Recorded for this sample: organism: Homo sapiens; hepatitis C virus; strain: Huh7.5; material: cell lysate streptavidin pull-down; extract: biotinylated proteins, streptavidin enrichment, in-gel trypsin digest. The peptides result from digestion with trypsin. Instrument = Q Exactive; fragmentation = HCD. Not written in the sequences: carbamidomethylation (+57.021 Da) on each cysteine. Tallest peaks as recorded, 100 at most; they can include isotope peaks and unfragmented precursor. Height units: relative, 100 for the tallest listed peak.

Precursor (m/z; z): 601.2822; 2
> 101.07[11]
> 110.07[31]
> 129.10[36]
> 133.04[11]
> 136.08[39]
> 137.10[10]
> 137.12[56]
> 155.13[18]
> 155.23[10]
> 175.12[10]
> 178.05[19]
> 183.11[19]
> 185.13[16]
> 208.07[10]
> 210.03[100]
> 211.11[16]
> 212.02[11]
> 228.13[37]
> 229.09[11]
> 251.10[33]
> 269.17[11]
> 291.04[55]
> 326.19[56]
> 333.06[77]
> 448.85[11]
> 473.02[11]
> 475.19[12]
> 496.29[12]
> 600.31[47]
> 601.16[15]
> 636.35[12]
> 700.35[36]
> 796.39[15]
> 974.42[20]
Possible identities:
- LNNCGM[Oxidation]GIGGGK[Label:13C(6)15N(2)] - 0.99
Elemental formula: C40[13C]6H80N14[15N]2O17S2 | Monoisotopic mass: 1200.5471 Da | Precursor mass error: +2.3 ppm | Bonds covered: 6 of 11 | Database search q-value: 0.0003 | Precursor neutral mass: 1200.550 Da | Order taken from the database: L1-N2, N3-C4, G5-M6, G7-I8
Explained peaks: C(cam) immonium at 133.04 | y1-H2O at 137.12 | y1 at 155.13 | b2-NH3 at 211.11 | b2 at 228.13 | y3 at 269.17 | y4 at 326.19 | y6 at 496.29 | y8-CH4SO at 636.35 | y8 at 700.35 | y10 at 974.42